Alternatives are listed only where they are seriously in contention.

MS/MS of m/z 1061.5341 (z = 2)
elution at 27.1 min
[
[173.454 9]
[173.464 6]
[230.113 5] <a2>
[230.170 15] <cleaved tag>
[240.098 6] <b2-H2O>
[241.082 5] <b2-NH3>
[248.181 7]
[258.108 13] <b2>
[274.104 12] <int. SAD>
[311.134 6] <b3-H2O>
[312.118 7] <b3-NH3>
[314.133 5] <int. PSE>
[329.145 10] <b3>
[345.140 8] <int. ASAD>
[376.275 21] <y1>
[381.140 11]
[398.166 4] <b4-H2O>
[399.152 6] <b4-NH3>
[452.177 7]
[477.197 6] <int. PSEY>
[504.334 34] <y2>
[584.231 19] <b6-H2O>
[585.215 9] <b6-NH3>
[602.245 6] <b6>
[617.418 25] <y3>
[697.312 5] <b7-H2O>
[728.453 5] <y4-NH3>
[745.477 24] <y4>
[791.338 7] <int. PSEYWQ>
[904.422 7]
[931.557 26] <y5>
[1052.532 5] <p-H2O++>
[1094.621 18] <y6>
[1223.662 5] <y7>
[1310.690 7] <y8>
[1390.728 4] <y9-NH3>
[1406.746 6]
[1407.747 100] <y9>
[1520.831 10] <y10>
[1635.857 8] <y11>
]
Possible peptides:
  QEASADLPSEYWQIQK[TMT6plex]: 0.99
Modifications: a TMT 6/10/11-plex tag on K16
Chemical formula: C92[13C]4H145N22[15N]O31
Theoretical neutral mass: 2121.0581 Da
Explained intensity: 89%
Bonds covered: 13 of 15
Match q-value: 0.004
Source protein: Outer dynein arm-docking complex subunit 2 (ODAD2, Q5T2S8)
Observed mass: 2121.054 Da

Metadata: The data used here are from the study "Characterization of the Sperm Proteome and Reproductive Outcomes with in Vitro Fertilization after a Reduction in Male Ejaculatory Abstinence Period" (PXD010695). Sample species: Homo sapiens. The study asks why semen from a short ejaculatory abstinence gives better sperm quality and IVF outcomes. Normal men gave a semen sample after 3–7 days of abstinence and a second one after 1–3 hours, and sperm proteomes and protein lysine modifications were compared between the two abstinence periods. The sample: material: sperm from semen; clinical group: normal. Protein cleavage by trypsin. The fragmentation method was HCD, and the measurements were made on Orbitrap Fusion.